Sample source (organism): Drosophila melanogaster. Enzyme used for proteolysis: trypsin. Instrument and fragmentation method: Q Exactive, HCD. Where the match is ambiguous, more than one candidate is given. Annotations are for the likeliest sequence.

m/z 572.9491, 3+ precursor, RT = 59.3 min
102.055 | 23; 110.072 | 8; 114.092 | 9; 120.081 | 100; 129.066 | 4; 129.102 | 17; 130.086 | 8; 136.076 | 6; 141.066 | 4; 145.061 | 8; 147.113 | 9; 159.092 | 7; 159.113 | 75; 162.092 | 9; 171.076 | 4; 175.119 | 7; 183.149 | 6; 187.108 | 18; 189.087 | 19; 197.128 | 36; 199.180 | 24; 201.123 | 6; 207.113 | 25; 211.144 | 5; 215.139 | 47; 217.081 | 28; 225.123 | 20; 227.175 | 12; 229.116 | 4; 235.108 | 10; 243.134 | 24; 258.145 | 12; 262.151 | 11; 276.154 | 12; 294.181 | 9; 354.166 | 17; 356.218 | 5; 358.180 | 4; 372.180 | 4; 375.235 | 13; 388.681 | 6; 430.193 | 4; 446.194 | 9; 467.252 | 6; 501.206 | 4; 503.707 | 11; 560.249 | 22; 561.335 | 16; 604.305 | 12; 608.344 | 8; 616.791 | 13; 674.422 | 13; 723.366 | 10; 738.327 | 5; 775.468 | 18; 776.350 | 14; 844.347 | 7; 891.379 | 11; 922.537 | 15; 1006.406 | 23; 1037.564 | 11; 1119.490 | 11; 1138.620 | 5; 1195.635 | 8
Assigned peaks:
mz,ion
102.055,a1
129.102,y1-H2O
130.086,y1-NH3
147.113,y1
215.139,a2
225.123,b2-H2O
243.134,b2
258.145,y2-H2O
276.154,y2
354.166,b3-H2O
356.218,internal-LEL
372.180,b3
388.681,y7(2+)
446.194,y8(2+)
467.252,b4-H2O
503.707,y9(2+)
560.249,y10(2+)
604.305,y5
616.791,y11(2+)
776.350,y7
891.379,y8
1006.406,y9
1119.490,y10
Best candidate: ELELLLDDGDGRDEK (0.99)
Mods: none
Calculated monoisotopic mass: 1715.8214 Da
Backbone bonds with an ion: 10 of 14
Protein match: LD23562p (EG:8D8.4, Q8MR29)
Location: 633-647
Protein's organism: Drosophila melanogaster
Precursor neutral mass: 1715.825 Da
Order taken from the database: E1-L2, G9-D10, G11-D13